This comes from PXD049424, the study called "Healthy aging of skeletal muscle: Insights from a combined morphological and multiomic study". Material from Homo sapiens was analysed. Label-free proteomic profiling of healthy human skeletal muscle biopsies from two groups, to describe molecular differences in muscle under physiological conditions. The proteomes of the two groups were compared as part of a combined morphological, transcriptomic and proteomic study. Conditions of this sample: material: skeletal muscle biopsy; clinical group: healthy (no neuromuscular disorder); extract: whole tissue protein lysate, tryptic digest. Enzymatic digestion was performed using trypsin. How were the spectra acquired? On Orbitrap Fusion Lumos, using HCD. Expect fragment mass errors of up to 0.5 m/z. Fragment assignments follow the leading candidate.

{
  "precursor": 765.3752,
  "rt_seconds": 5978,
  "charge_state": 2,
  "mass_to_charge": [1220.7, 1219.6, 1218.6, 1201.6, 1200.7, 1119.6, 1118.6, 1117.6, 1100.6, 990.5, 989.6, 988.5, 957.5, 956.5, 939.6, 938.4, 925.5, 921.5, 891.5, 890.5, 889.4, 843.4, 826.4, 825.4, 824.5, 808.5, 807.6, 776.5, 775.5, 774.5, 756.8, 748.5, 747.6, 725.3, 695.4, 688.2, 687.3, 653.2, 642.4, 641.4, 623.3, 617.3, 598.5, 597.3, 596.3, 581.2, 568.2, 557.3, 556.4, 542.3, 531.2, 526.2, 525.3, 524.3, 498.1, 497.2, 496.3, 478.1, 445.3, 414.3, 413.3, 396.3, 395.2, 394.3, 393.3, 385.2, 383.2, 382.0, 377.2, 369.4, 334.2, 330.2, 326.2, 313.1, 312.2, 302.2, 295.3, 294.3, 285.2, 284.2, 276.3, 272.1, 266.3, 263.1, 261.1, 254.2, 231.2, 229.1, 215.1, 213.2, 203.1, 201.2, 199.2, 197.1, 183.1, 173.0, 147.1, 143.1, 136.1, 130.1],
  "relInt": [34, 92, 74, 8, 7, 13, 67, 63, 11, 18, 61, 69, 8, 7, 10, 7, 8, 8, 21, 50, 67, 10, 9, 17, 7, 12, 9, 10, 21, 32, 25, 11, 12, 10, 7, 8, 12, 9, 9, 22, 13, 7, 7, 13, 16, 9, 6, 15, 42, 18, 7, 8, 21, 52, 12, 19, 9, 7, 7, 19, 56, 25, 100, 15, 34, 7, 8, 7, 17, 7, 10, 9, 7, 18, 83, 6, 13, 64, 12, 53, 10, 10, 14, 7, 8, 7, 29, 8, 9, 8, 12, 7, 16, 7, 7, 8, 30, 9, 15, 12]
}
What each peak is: 147.1 [y1+]; 294.3 [y2+]; 393.3 [y3+]; 556.4 [y4+]; 687.3 [y5+]; 774.5 [y6+]; 889.4 [y7+]; 445.3 [y7++]; 988.5 [y8+]; 1117.6 [y9+]; 1218.6 [y10+]; 199.2 [b2+]; 312.2 [b3+]; 413.3 [b4+]; 542.3 [b5+]; 641.4 [b6+]; 843.4 [b8+]; 130.1 [y1-NH3+]; 276.3 [y2-H2O+]; 1100.6 [y9-NH3+]; 1200.7 [y10-H2O+]; 1201.6 [y10-NH3+]; 395.2 [b4-H2O+]; 524.3 [b5-H2O+]; 623.3 [b6-H2O+]; 825.4 [b8-H2O+]; 956.5 [b9-H2O+]; 957.5 [b9-NH3+]; 284.2 [a3+]; 136.1 [imm(Y)]; 396.3 [b4-H2O+ isotope]; 414.3 [b4+ isotope]; 525.3 [b5-H2O+ isotope]; 557.3 [y4+ isotope]; 642.4 [b6+ isotope]; 826.4 [b8-H2O+ isotope]
Candidate: (+27.99)-LGLTEVDSMYVFK (confidence 85%)
Mass error: -8.2 ppm
Intensity explained: 54%
Bond coverage: 11 of 12
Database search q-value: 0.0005
Precursor neutral mass: 1528.736 Da
Order taken from the database: L1-G2